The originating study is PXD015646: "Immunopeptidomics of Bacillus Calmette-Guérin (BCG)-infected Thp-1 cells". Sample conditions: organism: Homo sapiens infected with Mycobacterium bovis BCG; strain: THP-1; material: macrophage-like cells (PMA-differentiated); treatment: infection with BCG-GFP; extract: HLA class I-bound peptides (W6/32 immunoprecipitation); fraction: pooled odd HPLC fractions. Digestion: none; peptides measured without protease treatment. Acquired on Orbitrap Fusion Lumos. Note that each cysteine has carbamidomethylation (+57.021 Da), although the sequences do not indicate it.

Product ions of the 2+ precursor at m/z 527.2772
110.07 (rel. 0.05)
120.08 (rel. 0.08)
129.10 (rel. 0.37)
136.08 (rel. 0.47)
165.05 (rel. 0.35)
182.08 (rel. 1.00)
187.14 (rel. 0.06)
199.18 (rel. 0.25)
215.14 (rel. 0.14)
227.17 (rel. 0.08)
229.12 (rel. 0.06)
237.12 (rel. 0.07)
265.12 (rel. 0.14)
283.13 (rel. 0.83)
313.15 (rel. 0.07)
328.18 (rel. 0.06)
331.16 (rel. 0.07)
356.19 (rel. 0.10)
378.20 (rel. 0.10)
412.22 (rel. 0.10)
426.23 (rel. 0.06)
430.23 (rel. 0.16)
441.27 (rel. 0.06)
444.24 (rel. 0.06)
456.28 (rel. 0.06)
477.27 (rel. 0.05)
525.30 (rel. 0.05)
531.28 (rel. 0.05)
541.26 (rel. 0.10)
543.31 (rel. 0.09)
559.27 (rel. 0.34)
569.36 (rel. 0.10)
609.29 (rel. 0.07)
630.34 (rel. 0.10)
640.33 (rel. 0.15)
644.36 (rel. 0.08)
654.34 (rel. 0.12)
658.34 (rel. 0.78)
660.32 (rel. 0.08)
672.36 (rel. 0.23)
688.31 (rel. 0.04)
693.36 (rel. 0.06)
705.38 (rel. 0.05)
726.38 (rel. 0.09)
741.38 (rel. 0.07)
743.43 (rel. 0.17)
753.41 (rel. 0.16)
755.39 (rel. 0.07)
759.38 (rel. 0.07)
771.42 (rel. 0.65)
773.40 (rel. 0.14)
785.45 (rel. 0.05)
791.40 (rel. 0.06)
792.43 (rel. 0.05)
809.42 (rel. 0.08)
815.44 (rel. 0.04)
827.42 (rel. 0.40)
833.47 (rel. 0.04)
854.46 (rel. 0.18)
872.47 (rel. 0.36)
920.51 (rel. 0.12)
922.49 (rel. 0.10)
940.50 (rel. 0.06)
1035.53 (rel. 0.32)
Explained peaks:
* 182.08 = y1+ +Y
* 283.13 = y2+ +T
* 331.16 = b3+ +DSK
* 430.23 = b4+ +V
* 559.27 = b5+ +E
* 658.34 = b6+ +V
* 771.42 = b7+ +L
* 872.47 = b8+ +T
* 265.12 = y2-H2O+
* 378.20 = y3-H2O+
* 477.27 = y4-H2O+
* 705.38 = y6-H2O+
* 833.47 = y7-H2O+
* 920.51 = y8-H2O+
* 313.15 = b3-H2O+
* 412.22 = b4-H2O+
* 541.26 = b5-H2O+
* 640.33 = b6-H2O+
* 753.41 = b7-H2O+
* 854.46 = b8-H2O+
* 531.28 = a5+
* 630.34 = a6+
* 743.43 = a7+
* 187.14 = int LT-CO
* 215.14 = int LT
* 229.12 = int VE
* 328.18 = int VEV
* 441.27 = int VEVL
* 444.24 = int SKVE
* 456.28 = int KVEV
* 136.08 = immonium Y
Candidate sequences:
1) DSKVEVLTY (confidence 0.99)
Modified residues: none
Theoretical neutral mass: 1052.5390 Da
Mass error: +0.8 ppm
Intensity explained: 63%
Bonds covered: 6 of 8
From protein: Sorting nexin-7 (SNX7, Q9UNH6)
Precursor neutral mass: 1052.540 Da
Residues whose order the peaks leave open: D1-K3